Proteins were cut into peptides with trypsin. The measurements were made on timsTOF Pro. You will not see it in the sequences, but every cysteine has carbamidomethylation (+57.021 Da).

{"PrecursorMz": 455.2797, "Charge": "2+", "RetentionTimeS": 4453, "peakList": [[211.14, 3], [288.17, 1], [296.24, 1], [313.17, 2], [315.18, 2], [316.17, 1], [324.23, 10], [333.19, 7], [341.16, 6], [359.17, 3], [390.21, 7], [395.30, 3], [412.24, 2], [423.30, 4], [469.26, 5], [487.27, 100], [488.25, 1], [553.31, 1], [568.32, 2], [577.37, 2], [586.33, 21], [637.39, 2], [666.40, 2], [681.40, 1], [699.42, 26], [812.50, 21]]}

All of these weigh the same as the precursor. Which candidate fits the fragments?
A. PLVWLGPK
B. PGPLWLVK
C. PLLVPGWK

C
b and y ions matched: 4 for A, 1 for B and 10 for C.

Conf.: 99%
Assignments: b2 211.14 | a3 296.24 | y2-H2O 315.18 | y2-NH3 316.17 | b3 324.23 | y2 333.19 | internal PGW 341.16 | y3 390.21 | a4 395.30 | b4 423.30 | y4-H2O 469.26 | y4 487.27 | b6 577.37 | y5 586.33 | y6 699.42 | y7 812.50